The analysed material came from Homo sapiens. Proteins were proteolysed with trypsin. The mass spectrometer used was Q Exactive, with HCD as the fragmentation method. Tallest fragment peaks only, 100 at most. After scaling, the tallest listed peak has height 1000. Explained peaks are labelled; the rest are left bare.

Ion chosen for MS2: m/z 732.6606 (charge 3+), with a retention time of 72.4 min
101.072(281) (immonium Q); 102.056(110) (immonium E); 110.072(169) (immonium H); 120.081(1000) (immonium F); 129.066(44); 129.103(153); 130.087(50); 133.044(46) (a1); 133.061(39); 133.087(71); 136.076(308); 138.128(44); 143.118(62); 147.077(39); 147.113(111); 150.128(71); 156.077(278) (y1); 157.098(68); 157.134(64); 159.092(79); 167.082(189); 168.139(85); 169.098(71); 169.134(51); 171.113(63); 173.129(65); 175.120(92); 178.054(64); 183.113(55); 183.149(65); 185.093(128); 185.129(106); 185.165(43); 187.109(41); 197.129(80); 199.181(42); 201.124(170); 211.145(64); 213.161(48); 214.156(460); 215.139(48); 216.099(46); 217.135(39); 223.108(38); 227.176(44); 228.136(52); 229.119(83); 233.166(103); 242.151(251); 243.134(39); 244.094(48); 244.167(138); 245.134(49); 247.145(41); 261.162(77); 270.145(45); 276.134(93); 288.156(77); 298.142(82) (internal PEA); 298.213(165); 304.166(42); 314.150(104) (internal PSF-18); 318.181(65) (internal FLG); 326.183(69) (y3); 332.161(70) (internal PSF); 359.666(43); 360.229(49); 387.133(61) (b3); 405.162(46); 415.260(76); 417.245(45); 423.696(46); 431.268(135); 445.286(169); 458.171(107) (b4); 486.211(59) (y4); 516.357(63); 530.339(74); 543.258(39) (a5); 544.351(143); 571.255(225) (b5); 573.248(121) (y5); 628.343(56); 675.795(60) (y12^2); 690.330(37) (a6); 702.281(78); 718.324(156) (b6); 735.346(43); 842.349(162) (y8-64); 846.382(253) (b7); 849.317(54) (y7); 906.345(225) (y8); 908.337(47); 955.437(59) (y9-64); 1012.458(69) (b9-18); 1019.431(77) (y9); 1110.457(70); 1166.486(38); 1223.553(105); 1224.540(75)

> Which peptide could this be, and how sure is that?
C[Carbamidomethyl]PEALFQPSFLGM[Oxidation]ESC[Carbamidomethyl]GIH
Probability: 99%
Next best: none found

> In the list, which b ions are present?
b3, b4, b5, b6 and b7.

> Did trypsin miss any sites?
The peptide contains none.

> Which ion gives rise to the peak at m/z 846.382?
That's b7 at m/z 846.382, in other words the first 7 residues (CPEALFQ), charge 1+.